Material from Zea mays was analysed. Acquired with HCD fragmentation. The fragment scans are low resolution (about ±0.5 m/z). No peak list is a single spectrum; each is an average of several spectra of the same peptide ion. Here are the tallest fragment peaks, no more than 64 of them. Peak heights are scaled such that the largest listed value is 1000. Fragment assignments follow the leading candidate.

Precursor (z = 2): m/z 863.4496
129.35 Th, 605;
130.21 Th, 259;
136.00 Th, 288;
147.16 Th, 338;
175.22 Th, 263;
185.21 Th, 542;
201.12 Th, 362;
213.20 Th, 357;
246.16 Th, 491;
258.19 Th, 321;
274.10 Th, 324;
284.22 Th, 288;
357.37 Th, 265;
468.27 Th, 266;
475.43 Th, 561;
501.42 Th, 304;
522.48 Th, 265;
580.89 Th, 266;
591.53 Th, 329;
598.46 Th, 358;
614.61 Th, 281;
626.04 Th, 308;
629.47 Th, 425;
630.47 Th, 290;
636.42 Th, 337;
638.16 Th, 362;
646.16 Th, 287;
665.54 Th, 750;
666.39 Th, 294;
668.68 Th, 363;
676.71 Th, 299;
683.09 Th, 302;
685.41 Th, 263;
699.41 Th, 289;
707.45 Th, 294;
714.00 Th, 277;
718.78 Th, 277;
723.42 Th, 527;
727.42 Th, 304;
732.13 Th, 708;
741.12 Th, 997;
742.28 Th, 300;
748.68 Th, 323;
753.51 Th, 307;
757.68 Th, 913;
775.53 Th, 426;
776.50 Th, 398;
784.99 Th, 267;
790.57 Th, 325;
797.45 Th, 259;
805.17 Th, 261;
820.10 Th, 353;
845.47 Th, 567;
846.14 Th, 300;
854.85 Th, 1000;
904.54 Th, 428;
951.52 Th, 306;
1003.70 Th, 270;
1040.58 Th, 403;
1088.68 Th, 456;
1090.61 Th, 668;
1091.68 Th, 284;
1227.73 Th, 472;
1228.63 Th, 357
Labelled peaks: 147.16: y1 | 246.16: y2 | 475.43: y4 | 775.53: y6 | 904.54: y7 | 1003.70: y8 | 1090.61: y9 | 1227.73: y10 | 614.61: y10²⁺ | 757.68: y13²⁺ | 213.20: b2 | 636.42: b6 | 723.42: b7 | 951.52: b9 | 1088.68: b10 | 357.37: y3-NH3 | 805.17: y14-H2O²⁺ | 185.21: a2 | 854.85: parent-H2O²⁺ | 136.00: imm. Y | 1091.68: y9 13C | 1228.63: y10 13C
Candidates:
- VLTNAHSVEHYTQVK | confident
Molecular formula: C76H120N22O24
Monoisotopic mass: 1724.8846 Da
Bonds covered: 10 of 14